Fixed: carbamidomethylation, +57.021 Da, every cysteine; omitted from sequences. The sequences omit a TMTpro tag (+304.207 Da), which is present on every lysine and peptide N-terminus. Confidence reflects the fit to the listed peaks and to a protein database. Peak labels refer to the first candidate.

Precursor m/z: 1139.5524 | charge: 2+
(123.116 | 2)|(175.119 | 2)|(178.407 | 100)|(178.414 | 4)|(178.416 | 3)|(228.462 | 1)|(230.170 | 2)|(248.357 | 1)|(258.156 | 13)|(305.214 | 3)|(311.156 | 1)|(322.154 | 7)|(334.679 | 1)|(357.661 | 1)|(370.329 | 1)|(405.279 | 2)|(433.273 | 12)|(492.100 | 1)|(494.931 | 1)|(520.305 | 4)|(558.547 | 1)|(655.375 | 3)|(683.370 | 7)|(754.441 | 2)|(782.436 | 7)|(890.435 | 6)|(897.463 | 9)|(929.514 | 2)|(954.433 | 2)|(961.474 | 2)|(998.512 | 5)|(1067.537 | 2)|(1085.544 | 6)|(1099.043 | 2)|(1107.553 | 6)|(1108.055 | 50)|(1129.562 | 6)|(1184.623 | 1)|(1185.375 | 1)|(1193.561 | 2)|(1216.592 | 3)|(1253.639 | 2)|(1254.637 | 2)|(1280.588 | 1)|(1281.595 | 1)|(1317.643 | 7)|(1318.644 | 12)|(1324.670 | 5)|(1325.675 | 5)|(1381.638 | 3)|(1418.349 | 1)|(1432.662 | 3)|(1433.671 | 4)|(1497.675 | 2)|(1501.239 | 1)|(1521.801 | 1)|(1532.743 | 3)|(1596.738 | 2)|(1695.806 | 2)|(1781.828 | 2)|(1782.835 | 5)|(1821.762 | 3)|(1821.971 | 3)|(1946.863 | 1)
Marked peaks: 175.119 y1 | 322.154 y2 | 954.433 y8 | 1193.561 y11 | 1280.588 y12 | 1381.638 y13 | 433.273 b1 | 520.305 b2 | 683.370 b3 | 782.436 b4 | 897.463 b5 | 998.512 b6 | 1085.544 b7 | 1253.639 b9 | 1324.670 b10 | 258.156 y2-CH4SO | 890.435 y8-CH4SO | 961.474 y9-CH4SO | 1129.562 y11-CH4SO | 1216.592 y12-CH4SO | 1317.643 y13-CH4SO | 1432.662 y14-CH4SO | 1781.828 y17-CH4SO | 1067.537 b7-H2O | 405.279 a1 | 655.375 a3 | 754.441 a4 | 1107.553 precursor-CH4SO 2+ | 305.214 tag ion | 1254.637 b9 isotope | 1281.595 y12 isotope | 1318.644 y13-CH4SO isotope | 1325.675 b10 isotope | 1433.671 y14-CH4SO isotope
Best hit: QSYVDTSPAAPVSYADM(+15.99)R, near certain
Modifications: oxidation on M17
Molecular formula: C92[13C]7H153N23[15N]2O34S
Monoisotopic mass: 2277.0908 Da
Mass error: -0.2 ppm
Cleavages seen: 11 of 17
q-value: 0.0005
Species: Homo sapiens
Measured neutral mass: 2277.090 Da

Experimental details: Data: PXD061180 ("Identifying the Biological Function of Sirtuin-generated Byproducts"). The specimen is from Homo sapiens. HCT116 NP-40 lysates treated 30 min with 1 mM metabolite or water, heated 48-58 °C, soluble fraction pooled, SP3 trypsin/LysC digestion, TMTpro labelling, basic RP fractionation (12 fractions), nanoLC-MS/MS on Orbitrap Fusion Lumos, HCD MS2. Experimental condition: strain: HCT116; material: cell lysate; extract: soluble fraction after 48-58 °C heat gradient; multiplexed treatments: water control, O-acetyl-ADP-ribose, ADP-ribose, nicotinamide, NAD, AMP (1 mM each). Proteolytic enzyme: trypsin. The mass spectrometer used was Orbitrap Fusion Lumos, with HCD as the fragmentation method.